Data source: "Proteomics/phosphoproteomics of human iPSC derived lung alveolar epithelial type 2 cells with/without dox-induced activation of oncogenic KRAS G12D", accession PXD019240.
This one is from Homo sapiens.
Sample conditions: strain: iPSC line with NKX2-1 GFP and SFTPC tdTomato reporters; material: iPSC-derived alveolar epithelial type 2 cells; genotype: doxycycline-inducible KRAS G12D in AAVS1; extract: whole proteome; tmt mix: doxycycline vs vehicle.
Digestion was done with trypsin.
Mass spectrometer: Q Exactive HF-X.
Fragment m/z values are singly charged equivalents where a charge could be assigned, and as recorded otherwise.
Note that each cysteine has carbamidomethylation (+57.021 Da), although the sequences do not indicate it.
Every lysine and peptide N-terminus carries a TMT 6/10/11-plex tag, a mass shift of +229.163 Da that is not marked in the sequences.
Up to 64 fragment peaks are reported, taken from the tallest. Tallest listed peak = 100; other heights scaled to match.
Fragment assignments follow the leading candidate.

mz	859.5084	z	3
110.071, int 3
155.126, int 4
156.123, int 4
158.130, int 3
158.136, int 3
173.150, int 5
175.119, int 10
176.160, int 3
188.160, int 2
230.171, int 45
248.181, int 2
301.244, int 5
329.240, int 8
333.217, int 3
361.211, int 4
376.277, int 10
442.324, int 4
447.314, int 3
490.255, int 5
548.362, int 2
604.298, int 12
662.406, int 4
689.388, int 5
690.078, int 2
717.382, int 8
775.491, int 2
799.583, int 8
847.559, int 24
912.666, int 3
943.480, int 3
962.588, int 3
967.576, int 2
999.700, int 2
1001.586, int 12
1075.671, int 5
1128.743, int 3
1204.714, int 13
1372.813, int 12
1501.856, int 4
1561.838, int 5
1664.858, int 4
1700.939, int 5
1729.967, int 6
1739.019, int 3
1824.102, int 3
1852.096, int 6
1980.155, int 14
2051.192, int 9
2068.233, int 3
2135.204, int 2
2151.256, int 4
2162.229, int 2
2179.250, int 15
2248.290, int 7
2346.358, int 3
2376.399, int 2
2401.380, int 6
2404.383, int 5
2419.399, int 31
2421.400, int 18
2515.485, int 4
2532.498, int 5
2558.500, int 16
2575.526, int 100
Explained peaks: 175.119 [y1], 847.559 [y5], 962.588 [y6], 1075.671 [y7], 1204.714 [y8], 1664.858 [y12], 2135.204 [y14], 2248.290 [y15], 329.240 [b1], 442.324 [b2], 799.583 [b3], 912.666 [b4], 999.700 [b5], 1128.743 [b6], 1372.813 [b8], 1501.856 [b9], 1729.967 [b11], 301.244 [a1], 230.171 [tag ion]
Candidate sequences:
1. VLKISEEDELDTKLTR 0.99
Precursor error: -0.3 ppm; Intensity explained: 32%; Bonds covered: 11 of 15; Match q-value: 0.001; Protein's organism: Homo sapiens; Precursor neutral mass: 2575.503 Da